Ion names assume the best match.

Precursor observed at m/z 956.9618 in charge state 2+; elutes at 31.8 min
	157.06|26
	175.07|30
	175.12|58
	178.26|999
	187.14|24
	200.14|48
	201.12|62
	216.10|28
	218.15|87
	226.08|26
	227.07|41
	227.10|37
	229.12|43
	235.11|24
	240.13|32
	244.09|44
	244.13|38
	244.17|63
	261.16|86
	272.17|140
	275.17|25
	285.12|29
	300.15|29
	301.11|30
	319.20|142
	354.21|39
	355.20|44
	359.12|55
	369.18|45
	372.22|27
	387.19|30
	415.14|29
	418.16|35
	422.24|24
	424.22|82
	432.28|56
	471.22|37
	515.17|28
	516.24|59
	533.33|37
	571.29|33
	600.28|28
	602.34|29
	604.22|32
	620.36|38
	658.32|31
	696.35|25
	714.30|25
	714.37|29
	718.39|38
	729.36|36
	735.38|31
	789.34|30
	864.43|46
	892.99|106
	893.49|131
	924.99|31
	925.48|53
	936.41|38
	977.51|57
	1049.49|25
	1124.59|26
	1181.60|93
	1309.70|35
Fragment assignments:
218.15	y(2) +AK
319.20	y(3) +T
432.28	y(4) +L
533.33	y(5) +T
620.36	y(6) +S
735.38	y(7) +D
864.43	y(8) +E
977.51	y(9) +I
1124.59	y(10) +F
1181.60	y(11) +G
1309.70	y(12) +K
175.07	b(2) +SS
418.16	b(4) +QD
604.22	b(6) +DA
789.34	b(8) +KG
936.41	b(9) +F
1049.49	b(10) +I
200.14	y(2)-H2O
201.12	y(2)-NH3
157.06	b(2)-H2O
285.12	b(3)-H2O
515.17	b(5)-H2O
714.30	b(7)-H2O
516.24	b(10)-H2O 2+
359.12	QDD internal
Proposed peptide: SSQDDAKGFIEDSTLTAK
Confidence: almost certain
Formula: C80H129N21O33
Precursor mass error: +1.5 ppm
Share of listed intensity explained: 30%
Cleavages seen: 13 of 17
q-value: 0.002
Residues whose order the peaks leave open: Q3-D4, D5-A6, A17-K18

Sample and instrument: Proteins were digested with trypsin. Spectra were recorded on Orbitrap Fusion Lumos using HCD fragmentation.